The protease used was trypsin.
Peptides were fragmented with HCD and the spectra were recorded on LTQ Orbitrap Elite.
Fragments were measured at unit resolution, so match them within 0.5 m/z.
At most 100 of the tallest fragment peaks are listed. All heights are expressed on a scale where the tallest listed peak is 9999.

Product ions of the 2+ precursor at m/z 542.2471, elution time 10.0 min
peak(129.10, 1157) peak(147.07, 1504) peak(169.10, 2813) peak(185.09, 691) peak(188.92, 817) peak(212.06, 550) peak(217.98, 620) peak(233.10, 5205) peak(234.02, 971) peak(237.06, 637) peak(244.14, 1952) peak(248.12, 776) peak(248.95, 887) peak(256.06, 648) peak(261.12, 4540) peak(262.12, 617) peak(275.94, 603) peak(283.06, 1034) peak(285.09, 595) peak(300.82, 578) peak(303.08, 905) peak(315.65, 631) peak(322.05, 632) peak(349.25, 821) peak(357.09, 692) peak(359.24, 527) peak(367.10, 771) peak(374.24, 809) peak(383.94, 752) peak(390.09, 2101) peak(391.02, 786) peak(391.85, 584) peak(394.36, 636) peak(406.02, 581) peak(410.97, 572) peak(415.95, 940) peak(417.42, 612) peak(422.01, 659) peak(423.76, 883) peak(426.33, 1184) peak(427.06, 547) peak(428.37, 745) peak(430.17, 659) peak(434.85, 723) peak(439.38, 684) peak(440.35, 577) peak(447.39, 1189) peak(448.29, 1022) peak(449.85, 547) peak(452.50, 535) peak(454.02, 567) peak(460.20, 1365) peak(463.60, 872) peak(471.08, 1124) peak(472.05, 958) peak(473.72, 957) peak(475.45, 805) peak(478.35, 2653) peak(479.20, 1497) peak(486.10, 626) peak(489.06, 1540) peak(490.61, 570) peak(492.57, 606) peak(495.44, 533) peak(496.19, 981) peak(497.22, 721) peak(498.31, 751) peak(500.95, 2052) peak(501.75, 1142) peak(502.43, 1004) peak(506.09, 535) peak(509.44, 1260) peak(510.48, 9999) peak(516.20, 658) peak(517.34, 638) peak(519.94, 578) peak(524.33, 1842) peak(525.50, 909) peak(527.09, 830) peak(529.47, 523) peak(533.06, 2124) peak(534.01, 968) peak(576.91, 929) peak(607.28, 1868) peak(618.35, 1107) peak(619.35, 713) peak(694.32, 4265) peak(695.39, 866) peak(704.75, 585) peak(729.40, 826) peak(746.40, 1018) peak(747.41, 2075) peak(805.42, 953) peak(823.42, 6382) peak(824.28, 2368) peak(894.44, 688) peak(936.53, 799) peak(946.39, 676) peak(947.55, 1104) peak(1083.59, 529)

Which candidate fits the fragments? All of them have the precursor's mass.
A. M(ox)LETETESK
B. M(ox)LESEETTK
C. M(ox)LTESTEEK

M(ox)LESEETTK (B). Totals of matched b and y ions: 8 for A, 10 for B and 6 for C.

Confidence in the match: 99%
Marked peaks:
- y1-H2O, 129.10
- y1, 147.07
- a2, 233.10
- y2, 248.12
- b2, 261.12
- y3, 349.25
- b3, 390.09
- b3 isotope, 391.02
- y4, 478.35
- y5, 607.28
- y6, 694.32
- y6 isotope, 695.39
- y7, 823.42
- y7 isotope, 824.28
- y8, 936.53